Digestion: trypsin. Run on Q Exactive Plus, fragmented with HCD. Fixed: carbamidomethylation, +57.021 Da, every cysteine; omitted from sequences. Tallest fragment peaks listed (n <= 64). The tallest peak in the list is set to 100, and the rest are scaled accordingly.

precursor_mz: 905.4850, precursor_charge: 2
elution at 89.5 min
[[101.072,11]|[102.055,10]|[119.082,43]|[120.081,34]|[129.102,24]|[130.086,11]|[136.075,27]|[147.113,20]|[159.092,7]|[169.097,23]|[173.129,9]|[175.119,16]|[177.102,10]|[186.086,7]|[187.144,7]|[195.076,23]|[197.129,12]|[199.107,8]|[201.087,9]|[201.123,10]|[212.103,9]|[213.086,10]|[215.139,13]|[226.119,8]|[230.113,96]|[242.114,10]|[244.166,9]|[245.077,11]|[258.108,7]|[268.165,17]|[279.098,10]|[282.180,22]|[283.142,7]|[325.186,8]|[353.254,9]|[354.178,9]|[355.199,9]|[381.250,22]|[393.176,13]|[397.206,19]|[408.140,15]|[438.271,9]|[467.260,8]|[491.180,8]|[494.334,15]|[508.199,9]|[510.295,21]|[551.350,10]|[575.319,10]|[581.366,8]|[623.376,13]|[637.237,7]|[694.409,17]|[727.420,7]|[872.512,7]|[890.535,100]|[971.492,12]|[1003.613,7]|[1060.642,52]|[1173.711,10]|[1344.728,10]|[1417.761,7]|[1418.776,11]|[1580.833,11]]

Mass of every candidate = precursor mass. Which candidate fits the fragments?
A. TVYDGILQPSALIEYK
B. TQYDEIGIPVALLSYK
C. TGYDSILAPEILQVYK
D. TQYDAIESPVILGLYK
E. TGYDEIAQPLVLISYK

Chosen: B (TQYDEIGIPVALLSYK). Matches among the b and y ions: 2 for A, 14 for B, 2 for C, 5 for D and 5 for E.

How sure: 99%
Peak labels:
m/z 101.07: immonium Q
m/z 102.06: immonium E
m/z 129.10: y(1)-H2O
m/z 130.09: y(1)-NH3
m/z 136.08: immonium Y
m/z 147.11: y(1)
m/z 173.13: LS-CO internal
m/z 197.13: PV internal
m/z 201.12: LS internal
m/z 212.10: b(2)-H2O
m/z 213.09: b(2)-NH3
m/z 230.11: b(2)
m/z 245.08: DE internal
m/z 268.17: GIP internal
m/z 279.10: YD internal
m/z 381.25: IGIP internal
m/z 393.18: b(3)
m/z 397.21: y(3)
m/z 408.14: YDE internal
m/z 491.18: b(4)-NH3
m/z 494.33: PVALL internal
m/z 508.20: b(4)
m/z 510.30: y(4)
m/z 581.37: PVALLS internal
m/z 623.38: y(5)
m/z 637.24: b(5)
m/z 694.41: y(6)
m/z 872.51: y(8)-H2O
m/z 890.54: y(8)
m/z 1003.61: y(9)
m/z 1060.64: y(10)
m/z 1173.71: y(11)
m/z 1580.83: y(14)